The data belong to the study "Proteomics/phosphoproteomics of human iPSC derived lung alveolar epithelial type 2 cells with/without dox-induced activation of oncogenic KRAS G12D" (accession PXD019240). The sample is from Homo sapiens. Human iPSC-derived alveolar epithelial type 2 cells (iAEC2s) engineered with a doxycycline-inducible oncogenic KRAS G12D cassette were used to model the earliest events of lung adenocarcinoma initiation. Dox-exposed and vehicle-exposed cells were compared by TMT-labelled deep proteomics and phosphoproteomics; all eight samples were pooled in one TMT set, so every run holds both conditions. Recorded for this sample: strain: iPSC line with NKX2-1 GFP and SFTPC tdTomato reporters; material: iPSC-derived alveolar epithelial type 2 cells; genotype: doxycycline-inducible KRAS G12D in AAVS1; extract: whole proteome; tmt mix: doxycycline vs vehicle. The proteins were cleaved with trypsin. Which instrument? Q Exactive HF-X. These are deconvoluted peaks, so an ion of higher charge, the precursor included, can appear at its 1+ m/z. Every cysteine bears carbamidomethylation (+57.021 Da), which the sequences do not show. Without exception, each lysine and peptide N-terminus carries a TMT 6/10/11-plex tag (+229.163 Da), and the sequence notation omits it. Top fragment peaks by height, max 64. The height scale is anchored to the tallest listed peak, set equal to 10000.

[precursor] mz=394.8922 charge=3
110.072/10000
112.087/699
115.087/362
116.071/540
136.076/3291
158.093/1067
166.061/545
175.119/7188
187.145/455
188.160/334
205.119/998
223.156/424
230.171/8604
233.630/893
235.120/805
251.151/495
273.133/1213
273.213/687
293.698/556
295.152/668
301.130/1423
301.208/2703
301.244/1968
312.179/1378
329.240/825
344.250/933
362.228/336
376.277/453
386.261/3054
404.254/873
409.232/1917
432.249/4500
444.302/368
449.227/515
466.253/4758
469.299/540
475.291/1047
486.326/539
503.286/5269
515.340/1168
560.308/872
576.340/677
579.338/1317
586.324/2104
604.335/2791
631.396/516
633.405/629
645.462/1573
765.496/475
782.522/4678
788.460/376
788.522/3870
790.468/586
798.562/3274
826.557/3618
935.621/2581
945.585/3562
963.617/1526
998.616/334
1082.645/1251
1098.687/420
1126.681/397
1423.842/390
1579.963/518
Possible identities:
1) AMATLGPHR - high, 99%
Modified residues: only the fixed ones | Formula: C48[13C]4H88N15[15N]O13S | Error: +0.5 ppm | Neutral mass: 1181.655 Da | Residues whose order the peaks leave open: none
Peak identities:
* 110.072 = imm(H)
* 112.087 = imm(R-17)
* 158.093 = y1-17
* 175.119 = y1
* 205.119 = y3^2
* 230.171 = intact tag
* 233.630 = y4^2
* 235.120 = int PH
* 273.213 = a1
* 295.152 = y2-17
* 301.208 = b1
* 312.179 = y2
* 404.254 = a2
* 409.232 = y3
* 432.249 = b2
* 449.227 = y4-17
* 466.253 = y4
* 475.291 = a3
* 503.286 = b3
* 576.340 = a4
* 579.338 = y5
* 586.324 = b4-18
* 604.335 = b4